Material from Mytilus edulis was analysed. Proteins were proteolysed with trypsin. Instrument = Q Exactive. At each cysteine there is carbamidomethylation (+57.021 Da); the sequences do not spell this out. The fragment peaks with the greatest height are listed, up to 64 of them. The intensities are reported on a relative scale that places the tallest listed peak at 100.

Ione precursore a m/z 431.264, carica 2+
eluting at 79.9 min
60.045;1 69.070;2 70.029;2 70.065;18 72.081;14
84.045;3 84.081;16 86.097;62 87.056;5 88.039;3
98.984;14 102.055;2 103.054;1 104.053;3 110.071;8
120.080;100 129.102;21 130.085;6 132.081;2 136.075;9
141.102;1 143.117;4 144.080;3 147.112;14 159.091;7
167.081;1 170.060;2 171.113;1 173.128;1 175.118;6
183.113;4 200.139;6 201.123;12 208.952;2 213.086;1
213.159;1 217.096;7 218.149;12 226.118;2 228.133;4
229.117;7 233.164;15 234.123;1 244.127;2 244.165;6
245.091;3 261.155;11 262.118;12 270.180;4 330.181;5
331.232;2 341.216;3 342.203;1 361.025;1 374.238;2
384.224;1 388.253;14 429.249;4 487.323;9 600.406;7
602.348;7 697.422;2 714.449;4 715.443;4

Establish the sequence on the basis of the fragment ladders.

The precursor has m/z 431.264 and charge 2+, which gives a neutral mass of 860.513 Da.

y series (read from the C-terminus; start 19.018, water plus a proton):
y1 147.112: +128.094 = K
y2 218.149: +71.037 = A
y3 331.232: +113.083 = L/I
y4 388.253: +57.021 = G
y5 487.323: +99.070 = V
y6 600.406: +113.083 = L/I
y7 714.449: +114.043 = N
Last y ion to whole peptide (MH+): 147.07 = F

It matches FNLVGLAK, which is 860.512 Da by calculation. The steps do not tell L from I, so the letters chosen there are not shown by the ladders.

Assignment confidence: 0.99
Peaks accounted for: 72.081 = imm(V); 84.081 = imm(K-NH3); 86.097 = imm(L/I); 87.056 = imm(N); 120.080 = imm(F); 129.102 = y1-H2O; 130.085 = y1-NH3; 143.117 = internal GL-CO; 147.112 = y1; 171.113 = internal GL; 200.139 = y2-H2O; 201.123 = y2-NH3; 213.159 = internal LV; 218.149 = y2; 228.133 = internal NL; 234.123 = a2; 244.165 = y5^2; 245.091 = b2-NH3; 262.118 = b2; 270.180 = internal LVG; 331.232 = y3; 341.216 = internal VGLA; 384.224 = internal NLVG; 388.253 = y4; 487.323 = y5; 600.406 = y6; 697.422 = y7-NH3; 714.449 = y7